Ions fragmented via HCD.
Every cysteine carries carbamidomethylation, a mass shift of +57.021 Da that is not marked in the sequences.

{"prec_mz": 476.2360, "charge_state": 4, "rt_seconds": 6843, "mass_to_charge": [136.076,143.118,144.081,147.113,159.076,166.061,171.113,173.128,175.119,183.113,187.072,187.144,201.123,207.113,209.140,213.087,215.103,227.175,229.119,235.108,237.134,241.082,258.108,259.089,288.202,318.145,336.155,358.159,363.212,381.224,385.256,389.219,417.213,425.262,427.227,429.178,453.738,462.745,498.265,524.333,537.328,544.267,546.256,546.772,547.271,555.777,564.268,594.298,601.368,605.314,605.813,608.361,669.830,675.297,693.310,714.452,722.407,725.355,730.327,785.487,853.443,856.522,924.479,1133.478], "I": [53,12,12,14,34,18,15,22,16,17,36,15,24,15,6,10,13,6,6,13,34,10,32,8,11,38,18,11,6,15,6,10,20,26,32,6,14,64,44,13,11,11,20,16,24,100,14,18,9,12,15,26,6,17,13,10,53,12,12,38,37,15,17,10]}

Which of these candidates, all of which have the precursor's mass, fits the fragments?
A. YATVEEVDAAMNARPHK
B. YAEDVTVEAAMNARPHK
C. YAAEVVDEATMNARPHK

A. The matched b and y ions number 17 for A, 11 for B and 8 for C.

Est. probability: 0.99
Annotation: 136.076 -> imm(Y); 147.113 -> y1; 159.076 -> internal DA-CO; 173.128 -> internal TV-CO; 183.113 -> internal TV-H2O; 187.072 -> internal DA; 201.123 -> internal TV; 207.113 -> a2; 215.103 -> internal VD; 229.119 -> internal VE; 235.108 -> b2; 258.108 -> internal DAA; 318.145 -> b3-H2O; 336.155 -> b3; 358.159 -> internal VEE; 363.212 -> y3-H2O; 381.224 -> y3; 417.213 -> b4-H2O; 427.227 -> y7^2; 462.745 -> y8^2; 498.265 -> y9^2; 537.328 -> y4; 546.256 -> b5-H2O; 546.772 -> y10-H2O^2; 547.271 -> y10-NH3^2; 555.777 -> y10^2; 564.268 -> b5; 605.314 -> y11^2; 605.813 -> y11^2+i; 608.361 -> y5; 669.830 -> y12^2; 675.297 -> b6-H2O; 693.310 -> b6; 722.407 -> y6; 725.355 -> y13-H2O^2; 853.443 -> y7; 924.479 -> y8